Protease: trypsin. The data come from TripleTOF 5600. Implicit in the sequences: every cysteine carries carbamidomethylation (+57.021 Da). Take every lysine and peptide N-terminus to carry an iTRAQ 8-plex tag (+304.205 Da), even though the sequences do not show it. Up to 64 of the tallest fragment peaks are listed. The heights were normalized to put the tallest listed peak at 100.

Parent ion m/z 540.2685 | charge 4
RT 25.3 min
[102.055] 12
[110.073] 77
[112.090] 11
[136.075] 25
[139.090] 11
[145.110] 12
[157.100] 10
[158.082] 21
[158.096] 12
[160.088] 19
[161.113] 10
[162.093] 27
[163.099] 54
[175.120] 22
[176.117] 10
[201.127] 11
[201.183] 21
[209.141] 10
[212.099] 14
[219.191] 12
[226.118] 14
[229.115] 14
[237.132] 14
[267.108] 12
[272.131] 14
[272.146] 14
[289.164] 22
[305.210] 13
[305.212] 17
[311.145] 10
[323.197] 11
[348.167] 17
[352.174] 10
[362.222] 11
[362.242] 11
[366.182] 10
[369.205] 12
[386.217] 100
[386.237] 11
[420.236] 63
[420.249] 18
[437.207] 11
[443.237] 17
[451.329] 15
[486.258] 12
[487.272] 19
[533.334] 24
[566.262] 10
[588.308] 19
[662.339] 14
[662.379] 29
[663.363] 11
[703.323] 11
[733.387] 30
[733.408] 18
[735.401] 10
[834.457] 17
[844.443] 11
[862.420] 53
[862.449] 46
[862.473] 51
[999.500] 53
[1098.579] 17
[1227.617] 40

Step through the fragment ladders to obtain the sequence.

The 4+ precursor ion, m/z 540.2685, has neutral mass 2157.045 Da.

y series, reading in from the C-terminus, initial value water plus a proton (19.018):
y1 175.120: +156.102 = R
y2 289.164: +114.044 = N
y3 386.217: +97.053 = P
y4 487.272: +101.055 = T
y5 588.308: +101.036 = T
Subtract the last y ion from the whole peptide (MH+): 1569.74 = a stretch of undetermined residues

Start at 1.007 (a proton) and follow the b series from the N-terminus:
b1 420.236: +419.229 = D with the terminal +304.21
b2 533.334: +113.098 = L/I
b3 662.379: +129.045 = E
b4 733.408: +71.029 = A
b5 862.449: +129.041 = E
b6 999.500: +137.051 = H
b7 1098.579: +99.079 = V
b8 1227.617: +129.038 = E

From b 1227.617, y 588.308 and the neutral mass: 343.13 = a stretch of undetermined residues

The steps fix DLEAEHVE[gap 343.13]TTPNR, where a mass stands for residues that they leave open. Read L as L or I.

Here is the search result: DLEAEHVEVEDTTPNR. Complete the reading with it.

343.13 = VED (calculated 343.138)
Calculated mass 2157.049 Da; observed 2157.045 Da.

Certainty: 99%
Fragment assignments: 102.055 [imm. E], 110.073 [imm. H], 158.096 [y1-NH3], 175.120 [y1], 267.108 [int. EH], 272.131 [y2-NH3], 289.164 [y2], 348.167 [int. EHV-H2O], 352.174 [y6^2], 366.182 [int. EHV], 386.217 [y3], 420.236 [b1], 487.272 [y4], 533.334 [b2], 588.308 [y5], 662.379 [b3], 733.408 [b4], 834.457 [a5], 844.443 [b5-H2O], 862.449 [b5], 999.500 [b6], 1098.579 [b7], 1227.617 [b8]